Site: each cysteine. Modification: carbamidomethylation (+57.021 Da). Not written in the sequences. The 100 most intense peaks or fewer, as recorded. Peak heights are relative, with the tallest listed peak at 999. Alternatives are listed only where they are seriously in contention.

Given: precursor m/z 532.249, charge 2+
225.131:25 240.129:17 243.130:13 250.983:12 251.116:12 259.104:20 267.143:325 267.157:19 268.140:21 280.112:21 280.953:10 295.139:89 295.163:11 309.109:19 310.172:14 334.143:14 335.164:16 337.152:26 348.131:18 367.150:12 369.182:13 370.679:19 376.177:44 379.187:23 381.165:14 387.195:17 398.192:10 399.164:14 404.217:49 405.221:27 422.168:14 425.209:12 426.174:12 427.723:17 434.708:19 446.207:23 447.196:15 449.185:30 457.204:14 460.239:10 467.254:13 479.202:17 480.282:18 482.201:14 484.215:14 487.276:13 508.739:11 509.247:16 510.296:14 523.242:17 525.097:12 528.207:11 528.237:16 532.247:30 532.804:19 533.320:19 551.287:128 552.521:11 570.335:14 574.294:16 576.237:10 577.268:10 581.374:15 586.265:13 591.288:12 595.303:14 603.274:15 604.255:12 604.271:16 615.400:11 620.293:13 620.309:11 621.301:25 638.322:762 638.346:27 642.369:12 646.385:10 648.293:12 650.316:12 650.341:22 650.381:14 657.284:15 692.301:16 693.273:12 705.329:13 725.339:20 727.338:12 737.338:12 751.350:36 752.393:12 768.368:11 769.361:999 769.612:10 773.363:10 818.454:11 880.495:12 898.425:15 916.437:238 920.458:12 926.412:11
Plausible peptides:
1. FFMSFTQR	99%
Bonds covered: 5 of 7
Annotation:
ion	m/z
y6	769.361
y5	638.322
y4-H2O++	267.143
y7	916.437
y4	551.287
b2	295.139
y3	404.217
y6-H2O++	376.177
y6-H2O	751.350
prec++	532.247
y3 M+1	405.221
y5-NH3	621.301
y3-NH3	387.195
prec-H2O++	523.242
y7-H2O	898.425
b3	426.174
y5-H2O	620.309
a3	398.192

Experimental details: The digestion used trypsin.